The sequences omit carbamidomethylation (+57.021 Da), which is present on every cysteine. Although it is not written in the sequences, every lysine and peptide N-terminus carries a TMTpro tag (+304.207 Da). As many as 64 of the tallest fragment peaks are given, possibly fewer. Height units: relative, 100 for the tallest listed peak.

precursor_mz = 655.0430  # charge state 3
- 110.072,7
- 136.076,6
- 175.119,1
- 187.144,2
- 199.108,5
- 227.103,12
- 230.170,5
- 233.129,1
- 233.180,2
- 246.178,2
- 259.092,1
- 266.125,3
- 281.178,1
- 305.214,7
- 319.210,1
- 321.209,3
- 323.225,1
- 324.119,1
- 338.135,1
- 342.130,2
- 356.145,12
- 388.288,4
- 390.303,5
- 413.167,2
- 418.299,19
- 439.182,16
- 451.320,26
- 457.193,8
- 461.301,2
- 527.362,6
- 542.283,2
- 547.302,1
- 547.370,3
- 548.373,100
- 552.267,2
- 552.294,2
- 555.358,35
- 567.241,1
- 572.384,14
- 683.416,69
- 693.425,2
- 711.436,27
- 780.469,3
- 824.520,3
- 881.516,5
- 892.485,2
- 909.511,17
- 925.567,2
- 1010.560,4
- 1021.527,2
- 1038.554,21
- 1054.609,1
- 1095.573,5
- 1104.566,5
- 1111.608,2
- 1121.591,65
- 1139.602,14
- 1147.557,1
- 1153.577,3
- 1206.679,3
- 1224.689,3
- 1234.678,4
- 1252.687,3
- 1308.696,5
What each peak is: 110.072 (immonium H), 136.076 (immonium Y), 199.108 (internal-PE-CO), 227.103 (internal-PE), 259.092 (internal-EE), 266.125 (internal-HQ), 305.214 (intact tag), 338.135 (internal-PEE-H2O), 356.145 (internal-PEE), 390.303 (a1), 418.299 (b1), 451.320 (y1), 457.193 (internal-PEET), 527.362 (a2), 548.373 (y2), 555.358 (b2), 683.416 (b3), 693.425 (y3-H2O), 711.436 (y3), 780.469 (b4), 824.520 (y4), 881.516 (a5), 892.485 (b5-NH3), 909.511 (b5), 925.567 (y5), 1010.560 (a6), 1021.527 (b6-NH3), 1038.554 (b6), 1054.609 (y6), 1111.608 (a7), 1121.591 (b7-H2O), 1139.602 (b7), 1224.689 (a8), 1234.678 (b8-H2O), 1252.687 (b8)
Putative peptide: IHQPEETIYPK
Conf.: near certain, 99%
Molecular formula: C78[13C]14H145N17[15N]4O25
Theoretical neutral mass: 1962.1072 Da
Precursor mass error: +0.0 ppm
Explained intensity: 84%
Bond coverage: 10 of 10
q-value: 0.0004
From protein: O-acetyl-ADP-ribose deacetylase MACROD1 (LOC103064060, A0A9F2R434)
Residues: 123-133
Neutral mass: 1962.107 Da
Residues the ladder does not order: none

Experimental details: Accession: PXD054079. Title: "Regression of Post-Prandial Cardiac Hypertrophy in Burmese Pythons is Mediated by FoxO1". Species: Python bivittatus. Digestion enzyme: trypsin. Source instrument: Q Exactive HF-X. Where isotope peaks gave a fragment's charge, it was converted to its singly charged m/z.